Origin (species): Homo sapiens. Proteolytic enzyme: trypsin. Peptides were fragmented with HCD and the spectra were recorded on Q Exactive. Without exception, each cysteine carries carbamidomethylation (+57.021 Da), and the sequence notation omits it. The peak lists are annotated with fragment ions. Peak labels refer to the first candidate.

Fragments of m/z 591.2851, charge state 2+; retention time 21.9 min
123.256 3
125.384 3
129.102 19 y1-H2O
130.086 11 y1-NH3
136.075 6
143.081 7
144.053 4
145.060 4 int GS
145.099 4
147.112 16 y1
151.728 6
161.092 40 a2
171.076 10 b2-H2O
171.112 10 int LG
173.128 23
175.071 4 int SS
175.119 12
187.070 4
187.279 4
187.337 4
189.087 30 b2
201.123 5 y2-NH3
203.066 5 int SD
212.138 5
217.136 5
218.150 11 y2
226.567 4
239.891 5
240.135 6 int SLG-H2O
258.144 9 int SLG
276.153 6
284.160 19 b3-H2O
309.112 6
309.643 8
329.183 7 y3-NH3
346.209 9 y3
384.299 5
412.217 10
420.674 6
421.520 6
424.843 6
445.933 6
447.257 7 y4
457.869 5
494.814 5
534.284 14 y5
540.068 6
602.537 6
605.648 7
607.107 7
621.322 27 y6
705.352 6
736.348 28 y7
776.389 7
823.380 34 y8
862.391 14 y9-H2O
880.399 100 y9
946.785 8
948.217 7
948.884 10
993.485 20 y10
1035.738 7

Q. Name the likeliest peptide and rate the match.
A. TSLGSDSSTQAK
Conf.: secure